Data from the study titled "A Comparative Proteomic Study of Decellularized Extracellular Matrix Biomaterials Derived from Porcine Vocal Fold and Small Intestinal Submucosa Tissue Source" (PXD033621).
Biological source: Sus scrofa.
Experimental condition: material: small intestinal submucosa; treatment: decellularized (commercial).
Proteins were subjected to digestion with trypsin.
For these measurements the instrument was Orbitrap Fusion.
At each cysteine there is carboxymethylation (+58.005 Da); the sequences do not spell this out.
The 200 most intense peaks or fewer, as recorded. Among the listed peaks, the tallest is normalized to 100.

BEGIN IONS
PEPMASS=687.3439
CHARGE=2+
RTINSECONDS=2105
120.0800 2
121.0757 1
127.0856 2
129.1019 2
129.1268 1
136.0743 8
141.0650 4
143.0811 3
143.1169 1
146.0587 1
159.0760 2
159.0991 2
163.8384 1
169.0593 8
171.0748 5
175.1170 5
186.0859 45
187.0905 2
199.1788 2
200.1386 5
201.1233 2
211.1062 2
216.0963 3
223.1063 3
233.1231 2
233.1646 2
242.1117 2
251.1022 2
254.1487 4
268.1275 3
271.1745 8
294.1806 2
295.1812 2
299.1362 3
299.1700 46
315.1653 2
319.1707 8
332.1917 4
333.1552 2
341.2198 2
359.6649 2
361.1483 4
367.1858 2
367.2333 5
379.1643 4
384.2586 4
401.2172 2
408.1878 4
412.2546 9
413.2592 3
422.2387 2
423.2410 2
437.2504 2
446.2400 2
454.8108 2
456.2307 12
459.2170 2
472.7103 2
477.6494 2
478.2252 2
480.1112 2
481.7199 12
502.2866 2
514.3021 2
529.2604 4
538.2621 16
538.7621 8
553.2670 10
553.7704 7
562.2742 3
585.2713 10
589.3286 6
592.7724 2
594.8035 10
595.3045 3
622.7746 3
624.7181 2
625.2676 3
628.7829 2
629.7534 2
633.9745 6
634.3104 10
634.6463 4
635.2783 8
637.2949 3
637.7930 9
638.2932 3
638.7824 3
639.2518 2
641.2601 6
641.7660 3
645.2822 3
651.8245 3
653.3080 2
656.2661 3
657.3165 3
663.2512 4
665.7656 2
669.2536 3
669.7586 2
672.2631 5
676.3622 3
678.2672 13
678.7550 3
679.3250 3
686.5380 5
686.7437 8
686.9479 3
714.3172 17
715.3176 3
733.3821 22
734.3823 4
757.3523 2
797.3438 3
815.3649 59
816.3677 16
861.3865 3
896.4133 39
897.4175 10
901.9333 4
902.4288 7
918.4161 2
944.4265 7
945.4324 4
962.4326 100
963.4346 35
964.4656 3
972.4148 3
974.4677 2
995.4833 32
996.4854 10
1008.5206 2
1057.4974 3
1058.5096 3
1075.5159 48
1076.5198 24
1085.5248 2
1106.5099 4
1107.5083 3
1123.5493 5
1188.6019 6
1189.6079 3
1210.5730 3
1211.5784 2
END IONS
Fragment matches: y1 +R 175.1170, y3 +GS 319.1707, y4 +H 456.2307, y5 +E 585.2713, y6 +E 714.3172, y7 +T 815.3649, y7++ 408.1878, y8 +F 962.4326, y8++ 481.7199, y9 +L 1075.5159, y9++ 538.2621, y10 +I 1188.6019, y10++ 594.8035, y11++ +N 651.8245, b2 +AN 186.0859, b3 +I 299.1700, b4 +L 412.2546, y7-H2O 797.3438, y8-H2O 944.4265, y8-H2O++ 472.7103, y9-H2O 1057.4974, y9-H2O++ 529.2604, b2-NH3 169.0593, a3 271.1745, a4 384.2586, int. NIL 341.2198, imm. F 120.0800, b2 isotope 187.0905, b4 isotope 413.2592, y9++ isotope 538.7621, y10++ isotope 595.3045, y6 isotope 715.3176, y7 isotope 816.3677, y8-H2O isotope 945.4324, y8 isotope 963.4346, y9-H2O isotope 1058.5096, y9 isotope 1076.5198, y10 isotope 1189.6079
Peptide matches:
  ANILFTEEHGSR, 0.99
Mass error: -0.2 ppm
Matched intensity: 55%
Neutral mass: 1372.673 Da
Order taken from the database: G10-S11